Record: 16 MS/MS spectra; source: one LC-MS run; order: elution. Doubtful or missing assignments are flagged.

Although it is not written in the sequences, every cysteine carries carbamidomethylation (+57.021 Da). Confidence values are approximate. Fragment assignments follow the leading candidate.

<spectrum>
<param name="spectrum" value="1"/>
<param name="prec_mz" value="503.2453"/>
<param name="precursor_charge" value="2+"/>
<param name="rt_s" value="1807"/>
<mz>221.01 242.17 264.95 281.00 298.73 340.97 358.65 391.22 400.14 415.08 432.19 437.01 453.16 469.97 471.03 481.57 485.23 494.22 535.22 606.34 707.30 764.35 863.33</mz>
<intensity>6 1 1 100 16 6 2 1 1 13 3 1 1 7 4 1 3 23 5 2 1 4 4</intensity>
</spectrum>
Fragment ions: y3 391.22 | y5 535.22 | y8 764.35 | y9 863.33 | y9^2+ 432.19 | b3-H2O 281.00 | precursor-H2O^2+ 494.22
Possible sequences: {"[Carbamyl]-VVGTAGSDEK": "highly likely"}
Error: -1.4 ppm; Protein: Prostaglandin reductase 1 (Ptgr1, Q91YR9); Protein positions: 169-178; Taxon: Mus musculus

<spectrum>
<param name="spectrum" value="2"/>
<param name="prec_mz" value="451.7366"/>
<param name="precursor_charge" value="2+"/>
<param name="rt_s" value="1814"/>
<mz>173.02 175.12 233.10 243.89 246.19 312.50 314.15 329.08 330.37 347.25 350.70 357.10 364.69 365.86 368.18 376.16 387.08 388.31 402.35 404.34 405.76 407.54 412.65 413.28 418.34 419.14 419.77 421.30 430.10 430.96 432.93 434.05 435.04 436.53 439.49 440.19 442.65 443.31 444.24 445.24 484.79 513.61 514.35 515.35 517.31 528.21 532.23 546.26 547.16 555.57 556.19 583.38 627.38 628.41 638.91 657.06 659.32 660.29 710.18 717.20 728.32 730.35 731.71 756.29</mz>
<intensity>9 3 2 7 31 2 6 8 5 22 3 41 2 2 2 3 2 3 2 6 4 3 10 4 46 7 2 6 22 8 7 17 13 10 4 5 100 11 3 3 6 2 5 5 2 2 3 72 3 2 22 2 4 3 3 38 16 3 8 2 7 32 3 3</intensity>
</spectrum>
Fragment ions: y1 175.12 | y2 246.19 | y3 347.25 | y4 418.34 | y5 546.26 | y6 659.32 | y7 730.35 | b1 173.02 | b3 357.10 | b5 556.19 | b7 728.32 | precursor-H2O^2+ 442.65 | y4 isotope 419.14 | y5 isotope 547.16 | y6 isotope 660.29
Possible sequences: {"[Carbamyl]-EAIQATAR": "highly likely"}
Error: -3.4 ppm

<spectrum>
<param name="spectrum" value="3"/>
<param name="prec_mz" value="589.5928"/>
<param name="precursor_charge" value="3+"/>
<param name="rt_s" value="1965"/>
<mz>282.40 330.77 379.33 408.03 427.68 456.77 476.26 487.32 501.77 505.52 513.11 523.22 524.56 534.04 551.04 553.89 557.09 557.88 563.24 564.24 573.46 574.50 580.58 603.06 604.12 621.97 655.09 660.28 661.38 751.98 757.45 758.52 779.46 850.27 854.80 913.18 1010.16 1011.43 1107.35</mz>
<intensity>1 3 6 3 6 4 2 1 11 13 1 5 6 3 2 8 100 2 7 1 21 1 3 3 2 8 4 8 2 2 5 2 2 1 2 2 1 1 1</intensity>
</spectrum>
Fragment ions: no ion series assigned
Possible sequences: none found

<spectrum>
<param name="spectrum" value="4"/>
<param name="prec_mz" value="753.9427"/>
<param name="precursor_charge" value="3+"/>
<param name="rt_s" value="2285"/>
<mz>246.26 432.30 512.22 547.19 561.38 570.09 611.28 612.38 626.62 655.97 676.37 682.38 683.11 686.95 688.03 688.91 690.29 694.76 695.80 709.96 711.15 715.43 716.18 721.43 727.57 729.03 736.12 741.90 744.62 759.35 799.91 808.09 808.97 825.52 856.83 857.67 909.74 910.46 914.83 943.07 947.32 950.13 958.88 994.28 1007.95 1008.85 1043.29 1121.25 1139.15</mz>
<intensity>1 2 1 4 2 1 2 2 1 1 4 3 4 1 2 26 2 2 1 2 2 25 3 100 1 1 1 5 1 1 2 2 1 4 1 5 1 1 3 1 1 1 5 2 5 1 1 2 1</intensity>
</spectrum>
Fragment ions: y5 547.19 | y6 676.37 | y12^2+ 741.90 | y13^2+ 825.52 | b14^2+ 857.67 | b15^2+ 914.83 | b17^2+ 1007.95 | precursor-H3PO4^3+ 721.43
Possible sequences: {"RLGNGIS[Phospho]DDLS[Phospho]S[Phospho]EEDGEAR": "highly likely"}
Error: -3.0 ppm; Protein: Protein PHTF1 (Phtf1, Q9QZ09); Protein positions: 266-284; Taxon: Mus musculus

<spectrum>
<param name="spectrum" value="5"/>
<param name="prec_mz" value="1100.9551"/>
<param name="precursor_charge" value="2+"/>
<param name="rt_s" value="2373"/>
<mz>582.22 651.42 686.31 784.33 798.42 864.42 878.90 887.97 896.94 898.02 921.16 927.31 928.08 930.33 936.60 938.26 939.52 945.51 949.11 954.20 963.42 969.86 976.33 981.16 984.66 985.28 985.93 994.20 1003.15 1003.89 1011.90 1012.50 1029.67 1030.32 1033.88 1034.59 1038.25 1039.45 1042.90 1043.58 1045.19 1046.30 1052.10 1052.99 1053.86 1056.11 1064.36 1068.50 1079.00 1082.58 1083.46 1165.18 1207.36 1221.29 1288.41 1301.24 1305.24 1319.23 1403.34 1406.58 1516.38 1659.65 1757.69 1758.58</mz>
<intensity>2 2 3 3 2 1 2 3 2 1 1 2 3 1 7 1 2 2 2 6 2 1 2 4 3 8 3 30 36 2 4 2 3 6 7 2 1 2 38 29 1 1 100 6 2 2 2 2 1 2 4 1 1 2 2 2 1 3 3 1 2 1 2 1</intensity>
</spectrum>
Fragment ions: y7 784.33 | y9 1064.36 | y12 1403.34 | y15 1757.69 | y17^2+ 985.28 | y7-H3PO4 686.31 | y15-H3PO4 1659.65 | y16-H3PO4^2+ 887.97 | b10-H3PO4 1039.45 | b13-H3PO4 1406.58 | precursor-H3PO4^2+ 1052.10 | y15 isotope 1758.58
Possible sequences: {"ACPDLQLS[Phospho]ATS[Phospho]ISS[Phospho]GPTKK": "less likely", "ACPDLQLS[Phospho]ATS[Phospho]ISSGPT[Phospho]KK": "less likely", "ACPDLQLS[Phospho]ATSIS[Phospho]S[Phospho]GPTKK": "less likely", "ACPDLQLSAT[Phospho]S[Phospho]ISS[Phospho]GPTKK": "less likely"}

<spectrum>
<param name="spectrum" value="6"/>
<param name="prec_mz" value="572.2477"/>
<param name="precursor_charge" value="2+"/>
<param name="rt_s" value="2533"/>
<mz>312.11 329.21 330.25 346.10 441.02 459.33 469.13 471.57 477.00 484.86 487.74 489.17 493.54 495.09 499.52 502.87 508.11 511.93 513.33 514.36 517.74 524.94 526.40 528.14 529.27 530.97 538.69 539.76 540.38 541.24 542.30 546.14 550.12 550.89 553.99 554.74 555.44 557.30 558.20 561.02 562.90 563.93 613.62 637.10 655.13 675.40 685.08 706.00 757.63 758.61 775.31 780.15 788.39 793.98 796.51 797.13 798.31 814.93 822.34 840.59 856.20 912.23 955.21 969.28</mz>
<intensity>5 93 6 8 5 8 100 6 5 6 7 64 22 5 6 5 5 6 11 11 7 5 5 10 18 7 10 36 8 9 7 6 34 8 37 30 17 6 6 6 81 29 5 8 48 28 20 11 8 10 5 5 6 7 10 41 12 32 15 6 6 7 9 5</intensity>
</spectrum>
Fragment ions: y3 329.21 | y4 489.17 | y6 675.40 | y7 822.34 | y8^2+ 493.54 | b3 469.13 | b5 655.13 | b7 912.23 | b8 969.28 | y3-NH3 312.11 | y5-H2O 558.20 | b4-H2O 550.12 | b5-H2O 637.10 | a3 441.02 | precursor-H2O^2+ 562.90
Possible sequences: {"[Carbamyl]-DYFVSCPGR": "highly likely"}
Error: -0.6 ppm

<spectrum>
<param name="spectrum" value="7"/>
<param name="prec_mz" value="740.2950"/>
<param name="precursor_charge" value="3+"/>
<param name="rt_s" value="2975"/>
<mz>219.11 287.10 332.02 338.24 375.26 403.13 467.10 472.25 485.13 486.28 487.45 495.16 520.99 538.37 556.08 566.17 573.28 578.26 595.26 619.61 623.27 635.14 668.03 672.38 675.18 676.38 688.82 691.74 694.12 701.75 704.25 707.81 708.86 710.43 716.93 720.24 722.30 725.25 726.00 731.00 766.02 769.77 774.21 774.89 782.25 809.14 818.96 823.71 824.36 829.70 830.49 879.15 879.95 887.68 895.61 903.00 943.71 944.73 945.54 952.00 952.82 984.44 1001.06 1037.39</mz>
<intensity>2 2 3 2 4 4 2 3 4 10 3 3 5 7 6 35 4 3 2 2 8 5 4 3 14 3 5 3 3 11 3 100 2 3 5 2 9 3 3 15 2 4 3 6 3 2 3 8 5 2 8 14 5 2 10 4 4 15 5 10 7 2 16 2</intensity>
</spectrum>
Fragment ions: y5 486.28 | y7 782.25 | y9 984.44 | y13^2+ 716.93 | y14^2+ 774.21 | y18^2+ 1001.06 | b2 219.11 | b5 573.28 | b6 672.38 | y14-H3PO4^2+ 725.25 | y18-H3PO4^2+ 952.00 | b17-H3PO4^2+ or y17-H3PO4^2+ 895.61 | y17^2+ or b17^2+ 944.73 | precursor-H3PO4^3+ 707.81 | y5 isotope 487.45
Possible sequences: {"FALLQVDS[Phospho]GS[Phospho]GSDS[Phospho]EPGKGK": "about even", "FALLQVDS[Phospho]GS[Phospho]GS[Phospho]DSEPGKGK": "less likely", "FALLQVDS[Phospho]GSGS[Phospho]DS[Phospho]EPGKGK": "less likely", "FALLQVDSGS[Phospho]GS[Phospho]DS[Phospho]EPGKGK": "less likely"}
Protein: G kinase-anchoring protein 1 (Gkap1, Q9JMB0); Protein positions: 16-35; Taxon: Mus musculus

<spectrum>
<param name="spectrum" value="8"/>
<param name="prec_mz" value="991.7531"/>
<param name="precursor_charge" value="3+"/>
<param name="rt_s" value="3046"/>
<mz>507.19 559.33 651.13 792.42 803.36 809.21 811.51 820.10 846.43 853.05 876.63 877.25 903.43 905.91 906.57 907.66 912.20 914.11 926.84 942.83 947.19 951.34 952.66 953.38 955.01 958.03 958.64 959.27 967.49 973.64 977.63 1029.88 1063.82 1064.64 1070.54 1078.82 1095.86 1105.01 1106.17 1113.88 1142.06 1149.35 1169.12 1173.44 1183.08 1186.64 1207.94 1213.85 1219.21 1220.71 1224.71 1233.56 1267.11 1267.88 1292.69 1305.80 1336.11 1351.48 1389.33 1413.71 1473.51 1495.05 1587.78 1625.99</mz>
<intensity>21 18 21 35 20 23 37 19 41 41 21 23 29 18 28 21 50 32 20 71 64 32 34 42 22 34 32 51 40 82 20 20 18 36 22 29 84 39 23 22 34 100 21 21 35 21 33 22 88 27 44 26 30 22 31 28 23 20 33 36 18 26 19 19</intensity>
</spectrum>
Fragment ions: y10 1219.21 | y12 1389.33 | b11 1149.35 | b15^2+ 792.42 | b17^2+ 877.25 | b22^2+ 1169.12 | b23^2+ 1233.56 | y9 or b21^2+ 1105.01
Possible sequences: {"GVLECESASSEPSSYAVNQVLEEDEDE with an M+1 precursor": "highly likely"}
Protein: Doublesex- and mab-3-related transcription factor 1 (Dmrt1, Q9QZ59); Protein positions: 348-374; Taxon: Mus musculus

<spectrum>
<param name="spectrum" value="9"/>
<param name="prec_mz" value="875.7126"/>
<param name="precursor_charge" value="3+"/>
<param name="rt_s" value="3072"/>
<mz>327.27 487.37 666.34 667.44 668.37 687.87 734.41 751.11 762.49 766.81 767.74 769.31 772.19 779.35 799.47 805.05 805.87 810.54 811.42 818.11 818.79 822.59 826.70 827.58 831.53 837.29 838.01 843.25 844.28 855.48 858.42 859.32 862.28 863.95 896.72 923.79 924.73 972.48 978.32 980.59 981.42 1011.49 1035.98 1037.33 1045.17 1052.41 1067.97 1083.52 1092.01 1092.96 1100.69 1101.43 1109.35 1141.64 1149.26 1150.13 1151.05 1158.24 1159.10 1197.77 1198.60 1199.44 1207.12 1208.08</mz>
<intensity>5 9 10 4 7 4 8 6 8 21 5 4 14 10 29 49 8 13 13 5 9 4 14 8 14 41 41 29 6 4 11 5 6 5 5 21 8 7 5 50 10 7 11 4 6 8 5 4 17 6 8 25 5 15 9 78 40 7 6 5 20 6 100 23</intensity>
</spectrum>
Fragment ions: y4 487.37 | y5 668.37 | y6 769.31 | y8 1011.49 | y15^2+ 923.79 | y16^2+ 980.59 | y17^2+ 1045.17 | y18^2+ 1101.43 | y19^2+ 1150.13 | y20^2+ 1207.12 | y20^3+ 805.05 | b3 327.27 | b6 666.34 | b7 779.35 | y17-H2O^2+ 1035.98 | y18-H3PO4^2+ 1052.41 | y20-H3PO4^2+ 1158.24 | b7-NH3 762.49 | y21^3+ or y13^2+ 838.01 | precursor-H3PO4^3+ 843.25 | b6 isotope 667.44
Possible sequences: {"LVNPLELGNS[Phospho]S[Phospho]SQDEITT[Phospho]PSRK": "less likely", "LVNPLELGNS[Phospho]SS[Phospho]QDEITT[Phospho]PSRK": "less likely", "LVNPLELGNSS[Phospho]S[Phospho]QDEITT[Phospho]PSRK": "less likely", "LVNPLELGNS[Phospho]S[Phospho]SQDEITTPS[Phospho]RK": "less likely"}

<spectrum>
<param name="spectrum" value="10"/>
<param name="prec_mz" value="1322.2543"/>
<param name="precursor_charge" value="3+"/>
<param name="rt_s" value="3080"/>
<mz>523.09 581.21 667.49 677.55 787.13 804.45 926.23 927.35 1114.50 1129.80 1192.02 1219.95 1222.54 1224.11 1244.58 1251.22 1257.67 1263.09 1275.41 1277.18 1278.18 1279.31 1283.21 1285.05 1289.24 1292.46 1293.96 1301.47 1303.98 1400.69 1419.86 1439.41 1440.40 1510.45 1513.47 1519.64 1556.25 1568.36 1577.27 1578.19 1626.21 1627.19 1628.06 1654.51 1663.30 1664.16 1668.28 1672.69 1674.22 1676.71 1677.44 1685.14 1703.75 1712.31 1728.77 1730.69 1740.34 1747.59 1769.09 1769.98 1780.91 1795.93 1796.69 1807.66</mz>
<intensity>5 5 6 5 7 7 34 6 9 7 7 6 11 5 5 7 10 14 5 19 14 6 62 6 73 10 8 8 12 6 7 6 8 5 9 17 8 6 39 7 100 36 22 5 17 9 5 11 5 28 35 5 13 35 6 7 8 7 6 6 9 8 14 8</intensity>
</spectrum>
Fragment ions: y8 926.23 | y15^2+ 804.45 | y25^2+ 1400.69 | y28^2+ 1513.47 | y30^2+ 1626.21 | y32^2+ 1712.31 | y33^2+ 1769.09 | b29^2+ 1519.64 | y24-H3PO4^2+ 1293.96 | y32-H3PO4^2+ 1663.30 | b18-H3PO4 1780.91 | b22-H3PO4^2+ 1129.80 | y30-H3PO4^2+ or y29^2+ 1577.27 | y31^2+ or y16-H3PO4 1676.71 | precursor-H3PO4^3+ 1289.24 | y8 isotope 927.35
Possible sequences: {"ELLALATPEPAGDCS[Phospho]SVSRGPS[Phospho]PAPADTEPPVEMPEK with an M+2 precursor": "less likely", "ELLALATPEPAGDCSS[Phospho]VSRGPS[Phospho]PAPADTEPPVEMPEK with an M+2 precursor": "less likely", "ELLALATPEPAGDCSSVSRGPS[Phospho]PAPADT[Phospho]EPPVEMPEK with an M+2 precursor": "less likely", "ELLALATPEPAGDCS[Phospho]SVSRGPSPAPADT[Phospho]EPPVEMPEK with an M+2 precursor": "less likely"}

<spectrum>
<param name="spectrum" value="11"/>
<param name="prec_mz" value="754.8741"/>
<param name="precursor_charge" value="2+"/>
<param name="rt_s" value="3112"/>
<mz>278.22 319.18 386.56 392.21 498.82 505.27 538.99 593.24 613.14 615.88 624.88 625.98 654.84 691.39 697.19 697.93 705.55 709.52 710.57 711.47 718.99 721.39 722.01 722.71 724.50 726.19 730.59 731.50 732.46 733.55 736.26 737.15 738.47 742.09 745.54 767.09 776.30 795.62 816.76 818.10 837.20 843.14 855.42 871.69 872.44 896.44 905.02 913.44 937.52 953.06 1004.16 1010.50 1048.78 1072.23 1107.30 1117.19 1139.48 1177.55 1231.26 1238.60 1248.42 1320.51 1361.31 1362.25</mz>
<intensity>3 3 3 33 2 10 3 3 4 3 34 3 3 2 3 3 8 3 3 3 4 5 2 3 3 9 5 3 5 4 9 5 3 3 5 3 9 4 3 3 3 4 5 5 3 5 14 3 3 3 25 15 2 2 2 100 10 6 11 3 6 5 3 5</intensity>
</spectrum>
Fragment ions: y2 278.22 | y3 392.21 | y4 505.27 | y7 896.44 | y9 1010.50 | y10 1139.48 | y11 1238.60 | b6 613.14 | b7 776.30 | b9 1004.16 | b10 1117.19 | b11 1231.26 | y12-NH3 1320.51
Possible sequences: {"[Carbamyl]-QVVEGGYEVLNMK": "highly likely"}
Error: -0.3 ppm; Protein: L-lactate dehydrogenase C chain (Ldhc, P00342); Protein positions: 233-245; Taxon: Mus musculus

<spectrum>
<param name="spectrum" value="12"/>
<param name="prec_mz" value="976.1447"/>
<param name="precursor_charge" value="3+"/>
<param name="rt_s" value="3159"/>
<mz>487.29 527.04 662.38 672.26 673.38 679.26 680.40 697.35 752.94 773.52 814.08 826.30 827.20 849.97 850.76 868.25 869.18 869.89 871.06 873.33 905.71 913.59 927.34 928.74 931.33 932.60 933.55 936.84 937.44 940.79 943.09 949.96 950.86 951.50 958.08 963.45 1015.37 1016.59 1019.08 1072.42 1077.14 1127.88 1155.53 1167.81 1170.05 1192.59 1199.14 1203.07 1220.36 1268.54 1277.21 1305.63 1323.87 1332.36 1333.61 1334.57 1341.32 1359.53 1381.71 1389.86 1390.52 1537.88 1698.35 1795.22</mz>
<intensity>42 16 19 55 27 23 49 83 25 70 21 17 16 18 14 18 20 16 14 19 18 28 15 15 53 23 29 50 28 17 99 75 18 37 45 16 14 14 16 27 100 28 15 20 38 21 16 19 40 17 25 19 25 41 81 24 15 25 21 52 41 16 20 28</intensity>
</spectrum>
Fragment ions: y4 487.29 | y6 672.26 | y7 773.52 | b8 826.30 | b18^2+ 849.97 | b22^2+ 1077.14 | b25^2+ 1220.36 | b26^2+ 1277.21 | b27^2+ 1333.61 | b28^2+ 1390.52 | b28-H3PO4^2+ 1341.32 | b23^2+ or y23-NH3^2+ 1127.88 | precursor-H3PO4^3+ 943.09 | y6 isotope 673.38
Possible sequences: {"TAMSS[Phospho]PGNSAPSASTTAVIQNVTGQNIIK with an M+1 precursor": "less likely", "TAMSSPGNS[Phospho]APSASTTAVIQNVTGQNIIK with an M+1 precursor": "less likely", "T[Phospho]AMSSPGNSAPSASTTAVIQNVTGQNIIK with an M+1 precursor": "less likely", "TAMS[Phospho]SPGNSAPSASTTAVIQNVTGQNIIK with an M+1 precursor": "less likely"}

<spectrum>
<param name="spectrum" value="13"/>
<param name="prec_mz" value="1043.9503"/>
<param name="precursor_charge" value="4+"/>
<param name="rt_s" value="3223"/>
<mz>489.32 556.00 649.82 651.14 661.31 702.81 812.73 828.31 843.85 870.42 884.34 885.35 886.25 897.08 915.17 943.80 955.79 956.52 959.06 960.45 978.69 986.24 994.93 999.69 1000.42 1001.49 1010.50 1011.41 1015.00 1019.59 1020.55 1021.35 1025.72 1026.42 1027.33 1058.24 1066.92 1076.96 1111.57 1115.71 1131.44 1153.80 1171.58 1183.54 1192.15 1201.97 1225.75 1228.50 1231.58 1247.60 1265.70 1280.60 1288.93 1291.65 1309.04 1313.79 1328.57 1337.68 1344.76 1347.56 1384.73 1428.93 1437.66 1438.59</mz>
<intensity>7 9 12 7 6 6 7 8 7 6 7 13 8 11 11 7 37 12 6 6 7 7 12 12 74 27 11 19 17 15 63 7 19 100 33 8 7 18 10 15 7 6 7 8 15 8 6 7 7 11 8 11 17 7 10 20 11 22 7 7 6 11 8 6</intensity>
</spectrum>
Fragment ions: y10 1328.57 | y15^2+ 955.79 | y16^2+ 1020.55 | y17^2+ 1076.96 | y19^2+ 1192.15 | y20^2+ 1265.70 | y21^2+ 1309.04 | y22^2+ 1337.68 | b8 828.31 | b11 1111.57 | b13 1313.79 | b20^2+ 1010.50 | b21^2+ 1066.92 | b22^2+ 1131.44 | b25^2+ 1280.60 | b26^2+ 1344.76 | b21-H2O^2+ 1058.24 | y29^3+ or y9-H3PO4 1115.71 | precursor-H3PO4^4+ 1019.59
Possible sequences: {"LLSQEAADSPVDSGQGSFETLEPLSERDS[Phospho]DEEIFVS[Phospho]K with an M+1 precursor": "about even", "LLSQEAADSPVDSGQGSFETLEPLS[Phospho]ERDSDEEIFVS[Phospho]K with an M+1 precursor": "less likely", "LLSQEAADSPVDSGQGSFETLEPLS[Phospho]ERDS[Phospho]DEEIFVSK with an M+1 precursor": "less likely"}
Protein: Claspin (Clspn, Q80YR7); Protein positions: 18-54; Taxon: Mus musculus

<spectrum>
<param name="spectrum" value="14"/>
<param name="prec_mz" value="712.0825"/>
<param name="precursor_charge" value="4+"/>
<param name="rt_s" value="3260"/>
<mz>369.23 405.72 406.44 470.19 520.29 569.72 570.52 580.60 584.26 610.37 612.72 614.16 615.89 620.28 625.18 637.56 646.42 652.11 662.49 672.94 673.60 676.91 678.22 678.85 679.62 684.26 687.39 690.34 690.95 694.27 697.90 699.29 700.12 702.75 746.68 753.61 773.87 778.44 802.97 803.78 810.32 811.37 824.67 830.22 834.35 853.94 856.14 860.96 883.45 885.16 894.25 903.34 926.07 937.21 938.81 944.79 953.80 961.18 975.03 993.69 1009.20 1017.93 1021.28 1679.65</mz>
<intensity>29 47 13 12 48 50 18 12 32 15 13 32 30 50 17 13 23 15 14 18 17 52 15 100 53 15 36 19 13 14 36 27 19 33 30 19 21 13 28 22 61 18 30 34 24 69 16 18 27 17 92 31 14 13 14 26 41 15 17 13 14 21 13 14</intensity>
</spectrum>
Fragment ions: y3 369.23 | y5 584.26 | y7 810.32 | y7^2+ 405.72 | y9^2+ 520.29 | y10^2+ 569.72 | y11^2+ 620.28 | y12^2+ 676.91 | y15^2+ 834.35 | b13^2+ 746.68 | b15^2+ 853.94 | b16^2+ 903.34 | b17^2+ 953.80 | b12-H3PO4^2+ 662.49 | b13-H3PO4^2+ 697.90 | b16-H2O^2+ 894.25 | b18-H2O^2+ 1009.20 | b18^2+ or b19-H3PO4^2+ 1017.93 | precursor-H3PO4^4+ 687.39 | y7 isotope 811.37
Possible sequences: {"EIIPDS[Phospho]PMDVDEALTVTQPESQPPR with an M+1 precursor": "highly likely"}
Protein: Mediator of DNA damage checkpoint protein 1 (Mdc1, Q5PSV9); Protein positions: 456-480; Taxon: Mus musculus

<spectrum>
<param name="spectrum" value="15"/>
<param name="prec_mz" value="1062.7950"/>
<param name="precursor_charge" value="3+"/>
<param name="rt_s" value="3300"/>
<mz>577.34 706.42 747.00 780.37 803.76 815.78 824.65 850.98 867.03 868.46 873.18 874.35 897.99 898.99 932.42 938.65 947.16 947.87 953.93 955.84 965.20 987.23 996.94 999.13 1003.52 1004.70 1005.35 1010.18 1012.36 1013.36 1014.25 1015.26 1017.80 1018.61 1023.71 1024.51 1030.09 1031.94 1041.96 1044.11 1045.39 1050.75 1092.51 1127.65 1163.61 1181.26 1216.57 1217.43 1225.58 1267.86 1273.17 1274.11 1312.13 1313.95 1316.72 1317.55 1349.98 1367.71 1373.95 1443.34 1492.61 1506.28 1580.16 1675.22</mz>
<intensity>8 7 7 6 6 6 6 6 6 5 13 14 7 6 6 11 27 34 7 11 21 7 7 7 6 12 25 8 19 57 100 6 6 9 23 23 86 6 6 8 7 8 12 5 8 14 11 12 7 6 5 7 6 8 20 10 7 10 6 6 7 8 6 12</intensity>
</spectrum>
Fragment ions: y5 577.34 | y6 706.42 | y8 932.42 | y9 1092.51 | y10 1163.61 | y16^2+ 965.20 | y20^2+ 1181.26 | y21^2+ 1216.57 | y22^2+ 1273.17 | y23^2+ 1316.72 | y26^3+ 1010.18 | b18^2+ 1012.36 | b20^2+ 1127.65 | b27^2+ 1506.28 | y23-H3PO4^2+ 1267.86 | precursor-H3PO4^3+ 1030.09
Possible sequences: {"ASS[Phospho]DLSIASSEEDKLS[Phospho]QNACILESVSER with an M+1 precursor": "less likely", "AS[Phospho]SDLSIASSEEDKLS[Phospho]QNACILESVSER with an M+1 precursor": "less likely", "ASS[Phospho]DLSIASS[Phospho]EEDKLSQNACILESVSER with an M+1 precursor": "less likely", "AS[Phospho]SDLSIASS[Phospho]EEDKLSQNACILESVSER with an M+1 precursor": "less likely"}

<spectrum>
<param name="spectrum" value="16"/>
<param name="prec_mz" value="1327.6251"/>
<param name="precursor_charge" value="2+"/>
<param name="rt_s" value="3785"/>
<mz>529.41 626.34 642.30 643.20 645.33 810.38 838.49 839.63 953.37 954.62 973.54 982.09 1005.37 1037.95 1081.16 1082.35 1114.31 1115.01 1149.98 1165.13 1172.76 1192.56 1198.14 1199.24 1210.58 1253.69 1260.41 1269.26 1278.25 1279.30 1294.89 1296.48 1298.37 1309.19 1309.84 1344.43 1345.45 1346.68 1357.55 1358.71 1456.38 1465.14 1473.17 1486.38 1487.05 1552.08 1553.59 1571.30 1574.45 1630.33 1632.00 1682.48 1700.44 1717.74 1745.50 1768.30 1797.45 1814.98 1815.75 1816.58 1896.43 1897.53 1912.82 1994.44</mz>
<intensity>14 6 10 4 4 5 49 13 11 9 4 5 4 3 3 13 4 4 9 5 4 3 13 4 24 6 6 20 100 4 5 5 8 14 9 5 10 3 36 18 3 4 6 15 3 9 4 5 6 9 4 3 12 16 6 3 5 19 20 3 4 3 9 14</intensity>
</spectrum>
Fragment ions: y4 529.41 | y5 642.30 | y7 838.49 | y8 953.37 | y9 1082.35 | y10 1210.58 | y11 1357.55 | y16 1912.82 | y19^2+ 1114.31 | y20^2+ 1149.98 | b6 626.34 | b12 1296.48 | b15 1700.44 | y10-H2O 1192.56 | y16-H3PO4 1814.98 | y21-H3PO4^2+ 1165.13 | b8-H3PO4 810.38 | b9-H2O 1005.37 | b10-H3PO4 982.09 | b13-H3PO4 1345.45 | b14-H2O 1553.59 | b15-H2O 1682.48 | b16-H3PO4 1717.74 | b16-H2O 1797.45 | precursor-H3PO4^2+ 1278.25 | y5 isotope 643.20 | y7 isotope 839.63 | y11 isotope 1358.71
Possible sequences: {"LLQAAEDS[Phospho]DGSEFQEDPVLQLLR with an M+1 precursor": "highly likely", "LLQAAEDSDGS[Phospho]EFQEDPVLQLLR with an M+1 precursor": "less likely"}
Protein: Proline and serine-rich protein 3 (Proser3, Q7TSA6); Protein positions: 581-603; Taxon: Mus musculus

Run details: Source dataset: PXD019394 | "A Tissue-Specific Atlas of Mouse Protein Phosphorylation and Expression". Sample origin: Mus musculus. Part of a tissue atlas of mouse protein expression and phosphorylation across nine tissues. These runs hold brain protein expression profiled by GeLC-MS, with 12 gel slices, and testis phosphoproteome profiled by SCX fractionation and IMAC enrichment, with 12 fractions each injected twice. Sample details: run type: fraction series; material: testis; extract: phosphopeptides, SCX-IMAC enrichment; fraction: 3. The proteins were cleaved with trypsin. Data were collected with CID fragmentation on LTQ Orbitrap. MS2 resolution: low (0.5 m/z tolerance).